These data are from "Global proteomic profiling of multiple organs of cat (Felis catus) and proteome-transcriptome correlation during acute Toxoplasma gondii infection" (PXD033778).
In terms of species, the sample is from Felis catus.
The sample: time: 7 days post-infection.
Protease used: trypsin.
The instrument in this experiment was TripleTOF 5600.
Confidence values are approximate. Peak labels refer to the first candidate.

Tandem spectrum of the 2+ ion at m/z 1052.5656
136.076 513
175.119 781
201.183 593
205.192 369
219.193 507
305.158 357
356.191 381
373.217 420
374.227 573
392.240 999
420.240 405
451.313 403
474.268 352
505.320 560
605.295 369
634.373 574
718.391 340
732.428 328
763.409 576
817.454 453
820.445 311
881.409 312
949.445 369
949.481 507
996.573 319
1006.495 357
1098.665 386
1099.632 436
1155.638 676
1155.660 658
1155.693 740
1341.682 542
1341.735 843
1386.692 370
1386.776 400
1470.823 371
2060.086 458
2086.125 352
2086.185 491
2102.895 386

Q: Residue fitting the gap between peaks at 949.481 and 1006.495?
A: The gap is 57.014, which matches glycine (G), residue mass 57.021.

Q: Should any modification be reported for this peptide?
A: Yes, it carries an iTRAQ 8-plex tag on the N-terminus.

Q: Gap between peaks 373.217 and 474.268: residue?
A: The spacing of 101.051 matches threonine (T), whose residue mass is 101.048.

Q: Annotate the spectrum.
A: 175.119 (y1) | 373.217 (y3) | 474.268 (y4) | 718.391 (y6) | 817.454 (y7) | 1155.660 (y11) | 1341.735 (y13) | 392.240 (b1) | 505.320 (b2) | 634.373 (b3) | 763.409 (b4) | 820.445 (b5) | 949.481 (b6) | 1006.495 (b7) | 356.191 (y3-NH3)

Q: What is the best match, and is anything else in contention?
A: (+304.21)-SLEEGEGPIAVIMTPTR
Confidence: 99%